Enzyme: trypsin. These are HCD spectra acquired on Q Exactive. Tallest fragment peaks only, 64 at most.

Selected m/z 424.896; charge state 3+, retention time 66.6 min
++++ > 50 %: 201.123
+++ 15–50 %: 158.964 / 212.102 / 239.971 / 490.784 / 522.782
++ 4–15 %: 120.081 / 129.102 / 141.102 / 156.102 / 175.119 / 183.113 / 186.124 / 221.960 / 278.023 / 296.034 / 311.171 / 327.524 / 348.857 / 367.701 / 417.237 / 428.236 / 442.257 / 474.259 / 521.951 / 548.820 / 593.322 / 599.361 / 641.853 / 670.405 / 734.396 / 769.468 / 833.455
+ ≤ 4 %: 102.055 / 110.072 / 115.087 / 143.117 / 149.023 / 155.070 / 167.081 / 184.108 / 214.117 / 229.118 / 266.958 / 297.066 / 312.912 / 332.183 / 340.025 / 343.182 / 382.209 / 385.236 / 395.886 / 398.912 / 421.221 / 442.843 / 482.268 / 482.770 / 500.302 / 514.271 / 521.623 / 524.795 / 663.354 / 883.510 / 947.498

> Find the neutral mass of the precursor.
1271.666 Da. Working: subtract the proton mass 1.00728 from the m/z, then multiply by 3.

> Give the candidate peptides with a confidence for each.
DIPNVANKVM[+15.9949]R, 0.99

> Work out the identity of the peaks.
* 175.12 = y1
* 201.12 = a2
* 229.12 = b2
* 311.17 = internal PNV
* 332.18 = y5++
* 348.86 = y9+++
* 367.70 = y6++
* 382.21 = internal PNVA
* 385.24 = y7-CH4SO++
* 417.24 = y7++
* 421.22 = y3
* 442.26 = y8-CH4SO++
* 474.26 = y8++
* 490.78 = y9-CH4SO++
* 514.27 = y9-NH3++
* 522.78 = y9++
* 599.36 = y5-CH4SO
* 663.35 = y5
* 734.40 = y6
* 769.47 = y7-CH4SO
* 833.46 = y7
* 883.51 = y8-CH4SO
* 947.50 = y8